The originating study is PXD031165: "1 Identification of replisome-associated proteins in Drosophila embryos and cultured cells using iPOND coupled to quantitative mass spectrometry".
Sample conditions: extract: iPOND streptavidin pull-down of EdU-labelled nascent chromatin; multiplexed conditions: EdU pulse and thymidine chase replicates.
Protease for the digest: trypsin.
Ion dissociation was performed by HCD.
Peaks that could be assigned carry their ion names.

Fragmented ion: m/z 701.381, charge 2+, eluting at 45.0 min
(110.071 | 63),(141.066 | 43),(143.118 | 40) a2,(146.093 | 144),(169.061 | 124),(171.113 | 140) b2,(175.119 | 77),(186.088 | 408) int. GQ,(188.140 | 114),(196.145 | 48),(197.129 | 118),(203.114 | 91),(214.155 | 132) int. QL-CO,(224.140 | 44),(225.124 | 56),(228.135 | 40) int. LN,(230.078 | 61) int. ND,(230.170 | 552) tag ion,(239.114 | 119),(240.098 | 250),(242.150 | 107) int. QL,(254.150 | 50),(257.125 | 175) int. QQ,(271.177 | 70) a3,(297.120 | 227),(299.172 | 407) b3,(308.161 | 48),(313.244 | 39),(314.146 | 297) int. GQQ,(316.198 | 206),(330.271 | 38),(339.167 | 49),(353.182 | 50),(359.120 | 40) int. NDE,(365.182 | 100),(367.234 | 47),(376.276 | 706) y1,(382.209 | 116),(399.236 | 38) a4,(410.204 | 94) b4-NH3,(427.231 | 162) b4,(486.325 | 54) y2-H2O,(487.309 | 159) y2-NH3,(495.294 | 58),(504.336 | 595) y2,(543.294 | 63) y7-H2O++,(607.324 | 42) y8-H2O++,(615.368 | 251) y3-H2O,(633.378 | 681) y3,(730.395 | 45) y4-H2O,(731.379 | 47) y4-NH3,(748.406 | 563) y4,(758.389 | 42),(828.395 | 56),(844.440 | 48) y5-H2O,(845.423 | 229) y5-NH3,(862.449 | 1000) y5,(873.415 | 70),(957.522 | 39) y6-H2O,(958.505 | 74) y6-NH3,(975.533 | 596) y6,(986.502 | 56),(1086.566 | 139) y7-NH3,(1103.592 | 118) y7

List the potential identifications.
IGQQLNDEQK(tmt) - high, 99%